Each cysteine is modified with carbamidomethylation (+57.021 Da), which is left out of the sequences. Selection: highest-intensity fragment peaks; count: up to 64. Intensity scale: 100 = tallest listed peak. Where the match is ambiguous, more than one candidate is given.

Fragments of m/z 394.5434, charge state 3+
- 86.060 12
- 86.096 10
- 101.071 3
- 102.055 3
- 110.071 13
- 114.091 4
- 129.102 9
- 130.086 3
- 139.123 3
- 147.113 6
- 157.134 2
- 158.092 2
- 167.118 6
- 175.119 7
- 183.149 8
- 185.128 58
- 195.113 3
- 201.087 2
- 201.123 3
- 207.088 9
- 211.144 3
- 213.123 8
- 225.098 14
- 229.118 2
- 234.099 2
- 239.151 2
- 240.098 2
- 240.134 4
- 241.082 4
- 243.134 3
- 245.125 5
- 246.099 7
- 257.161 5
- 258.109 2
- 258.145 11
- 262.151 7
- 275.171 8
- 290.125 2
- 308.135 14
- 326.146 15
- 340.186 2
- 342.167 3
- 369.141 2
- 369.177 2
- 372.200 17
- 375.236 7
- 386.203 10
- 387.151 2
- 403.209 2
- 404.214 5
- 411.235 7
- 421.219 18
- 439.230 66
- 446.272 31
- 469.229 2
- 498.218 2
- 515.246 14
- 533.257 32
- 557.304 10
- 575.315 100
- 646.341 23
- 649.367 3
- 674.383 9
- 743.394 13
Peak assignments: 147.113 is y_1 +K, 275.171 is y_2 +Q, 404.214 is y_3 +E, 533.257 is y_4 +E, 646.341 is y_5 +L, 743.394 is y_6 +P, 372.200 is y_6^2, 225.098 is b_2 +HS, 326.146 is b_3 +T, 439.230 is b_4 +L, 649.367 is b_6 +PL, 129.102 is y_1-H2O, 130.086 is y_1-NH3, 257.161 is y_2-H2O, 258.145 is y_2-NH3, 386.203 is y_3-H2O, 515.246 is y_4-H2O, 207.088 is b_2-H2O, 308.135 is b_3-H2O, 421.219 is b_4-H2O, 411.235 is a_4, 183.149 is int LP-CO, 211.144 is int LP, 240.098 is int EQ-H2O, 243.134 is int LE, 258.109 is int EQ, 340.186 is int PLE, 369.141 is int EEQ-H2O, 387.151 is int EEQ, 469.229 is int PLEE, 86.096 is immonium L/I, 101.071 is immonium Q, 102.055 is immonium E, 110.071 is immonium H
Best match: HSTLPLEEQK
Confidence in the match: high, 99%
Mods: none | Elemental formula: C51H84N14O18 | Precursor mass error: -0.4 ppm | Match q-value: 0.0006 | Taxon: Caenorhabditis elegans | Precursor neutral mass: 1180.608 Da | Stretches of unproven order: H1-S2

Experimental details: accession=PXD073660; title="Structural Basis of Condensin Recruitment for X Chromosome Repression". The biological source of the sample is Caenorhabditis elegans. Sample details: treatment: BS3 cross-linking; dose: 0.5 mM BS3; extract: in-gel trypsin digest of cross-linked bands. Digestion of the proteins employed trypsin. Run on Orbitrap Ascend.